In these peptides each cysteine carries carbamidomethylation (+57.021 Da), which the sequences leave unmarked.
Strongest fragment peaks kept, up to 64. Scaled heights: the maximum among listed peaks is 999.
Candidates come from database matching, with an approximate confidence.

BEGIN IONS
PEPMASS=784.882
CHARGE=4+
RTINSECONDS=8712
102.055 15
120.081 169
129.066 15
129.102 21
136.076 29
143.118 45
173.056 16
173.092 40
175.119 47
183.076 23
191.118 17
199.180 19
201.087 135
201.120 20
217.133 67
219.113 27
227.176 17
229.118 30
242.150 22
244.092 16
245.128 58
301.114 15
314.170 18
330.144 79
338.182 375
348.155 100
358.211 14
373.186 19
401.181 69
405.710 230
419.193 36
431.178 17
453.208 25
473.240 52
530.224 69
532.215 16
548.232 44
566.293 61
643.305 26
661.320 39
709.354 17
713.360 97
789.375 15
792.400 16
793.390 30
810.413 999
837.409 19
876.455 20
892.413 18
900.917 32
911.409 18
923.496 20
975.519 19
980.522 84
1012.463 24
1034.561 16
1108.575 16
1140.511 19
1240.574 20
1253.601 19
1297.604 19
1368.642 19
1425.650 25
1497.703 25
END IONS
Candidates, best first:
#1 EAFAELQTDIHELTSDLDGAGIPFLDYR | almost certain, 99%
Calculated monoisotopic mass: 3135.5037 Da
Bond coverage: 16 of 27
Measured neutral mass: 3135.499 Da
Fragment matches: a1 at 102.06 | imm. F at 120.08 | GA internal at 129.07 | imm. Y at 136.08 | DG internal at 173.06 | a2 at 173.09 | y1 at 175.12 | b2-H2O at 183.08 | AF-CO internal at 191.12 | b2 at 201.09 | PF-CO internal at 217.13 | AF internal at 219.11 | DI internal at 229.12 | LQ internal at 242.15 | DGA internal at 244.09 | PF internal at 245.13 | DGAG internal at 301.11 | AEL internal at 314.17 | b3-H2O at 330.14 | y2 at 338.18 | b3 at 348.16 | IPF internal at 358.21 | b4-H2O at 401.18 | y6++ at 405.71 | b4 at 419.19 | SDLD internal at 431.18 | y3 at 453.21 | PFLD internal at 473.24 | b5-H2O at 530.22 | b5 at 548.23 | y4 at 566.29 | b6-H2O at 643.31 | b6 at 661.32 | y5 at 713.36 | b7 at 789.38 | y6-H2O at 792.40 | y6-NH3 at 793.39 | y6 at 810.41 | b16++ at 900.92 | y7 at 923.50 | y8 at 980.52 | y10 at 1108.58

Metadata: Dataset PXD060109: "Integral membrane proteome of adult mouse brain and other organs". Organism: Mus musculus. The sample: genotype: wild type; material: forebrain; extract: integral membrane fraction (carbonate-extracted); time: adult. Digestion of the proteins employed trypsin.